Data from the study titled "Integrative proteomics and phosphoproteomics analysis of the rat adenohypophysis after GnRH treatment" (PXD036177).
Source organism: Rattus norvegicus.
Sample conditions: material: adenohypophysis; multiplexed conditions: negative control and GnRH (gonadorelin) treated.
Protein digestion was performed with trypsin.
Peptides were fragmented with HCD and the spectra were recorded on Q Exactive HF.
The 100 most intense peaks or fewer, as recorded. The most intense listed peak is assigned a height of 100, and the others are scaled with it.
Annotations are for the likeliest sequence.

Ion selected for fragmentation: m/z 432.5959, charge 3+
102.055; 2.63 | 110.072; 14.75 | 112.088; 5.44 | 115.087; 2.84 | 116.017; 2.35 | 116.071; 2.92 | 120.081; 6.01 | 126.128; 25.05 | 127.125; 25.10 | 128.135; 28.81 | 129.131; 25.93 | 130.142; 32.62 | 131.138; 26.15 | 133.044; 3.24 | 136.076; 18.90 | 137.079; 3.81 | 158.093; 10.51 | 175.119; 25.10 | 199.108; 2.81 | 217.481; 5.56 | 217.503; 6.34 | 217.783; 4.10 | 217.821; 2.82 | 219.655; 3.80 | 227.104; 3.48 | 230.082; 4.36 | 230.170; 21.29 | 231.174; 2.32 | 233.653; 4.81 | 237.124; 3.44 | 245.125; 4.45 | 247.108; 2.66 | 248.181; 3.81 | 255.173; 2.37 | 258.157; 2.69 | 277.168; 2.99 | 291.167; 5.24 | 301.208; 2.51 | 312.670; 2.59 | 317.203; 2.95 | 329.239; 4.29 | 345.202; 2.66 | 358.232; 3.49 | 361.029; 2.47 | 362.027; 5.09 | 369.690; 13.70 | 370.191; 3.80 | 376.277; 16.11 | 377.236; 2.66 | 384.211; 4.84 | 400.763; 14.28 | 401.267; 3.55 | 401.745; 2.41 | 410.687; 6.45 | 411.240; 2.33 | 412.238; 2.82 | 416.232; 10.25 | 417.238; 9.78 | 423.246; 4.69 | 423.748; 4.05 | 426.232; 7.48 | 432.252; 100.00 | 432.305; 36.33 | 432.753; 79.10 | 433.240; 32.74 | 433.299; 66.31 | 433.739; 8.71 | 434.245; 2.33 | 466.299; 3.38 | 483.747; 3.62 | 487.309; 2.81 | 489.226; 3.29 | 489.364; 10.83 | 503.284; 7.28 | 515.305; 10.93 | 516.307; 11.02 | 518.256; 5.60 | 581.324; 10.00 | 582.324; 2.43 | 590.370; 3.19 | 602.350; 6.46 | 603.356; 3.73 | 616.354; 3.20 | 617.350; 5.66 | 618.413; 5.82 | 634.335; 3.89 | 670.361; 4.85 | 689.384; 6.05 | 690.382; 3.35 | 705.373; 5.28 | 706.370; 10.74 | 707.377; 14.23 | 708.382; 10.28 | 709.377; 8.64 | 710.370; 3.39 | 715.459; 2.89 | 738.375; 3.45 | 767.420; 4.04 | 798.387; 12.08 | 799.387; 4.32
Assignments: immonium E 102.055, immonium H 110.072, tag reporter 126.128, tag reporter 127.125, tag reporter 128.135, tag reporter 129.131, tag reporter 130.142, tag reporter 131.138, tag ion 230.170, tag ion+i 231.174, b2^2 233.653, b3^2 291.167, b1 329.239, y4^2 358.232, y1 376.277, b2 466.299, y2 489.364, b3 581.324, b3+i 582.324, y4 715.459
Rank 1: [TMT6plex]-VHDPEIK[TMT6plex] - almost certain, 99%
PTMs: a TMT 6/10/11-plex tag on the N-terminus and a TMT 6/10/11-plex tag on K7 | Molecular formula: C53[13C]8H100N12[15N]2O16 | Calculated mass: 1294.7651 Da | Precursor error: +0.6 ppm | Bonds covered: 5 of 6 | Measured neutral mass: 1294.766 Da | Residues whose order the peaks leave open: P4-E5